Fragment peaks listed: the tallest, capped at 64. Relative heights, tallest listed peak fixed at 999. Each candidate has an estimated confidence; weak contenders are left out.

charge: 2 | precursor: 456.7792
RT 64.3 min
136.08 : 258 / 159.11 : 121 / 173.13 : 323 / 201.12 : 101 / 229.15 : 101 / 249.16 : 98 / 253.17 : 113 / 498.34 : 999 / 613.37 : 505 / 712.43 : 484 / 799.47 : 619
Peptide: LSVDLRPL
Estimated probability: 99%
Modifications: none | Chemical formula: C41H73N11O12 | Precursor error: -0.2 ppm | Matched intensity: 84% | Bonds covered: 5 of 7 | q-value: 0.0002 | Source protein: Myosin-binding protein C, slow-type (Mybpc1, A0A571BEN1) | Position in protein: 413-420 | Protein's organism: Mus musculus | Order taken from the database: L5-R6, P7-L8
Fragment assignments: 173.13 a2, 201.12 b2, 229.15 y2, 498.34 y4, 613.37 y5, 712.43 y6, 799.47 y7

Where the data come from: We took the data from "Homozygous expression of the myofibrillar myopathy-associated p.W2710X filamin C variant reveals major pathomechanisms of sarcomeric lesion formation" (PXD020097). The sample material stems from Mus musculus. Enzymatic digestion was performed using trypsin. These spectra were measured on Q Exactive.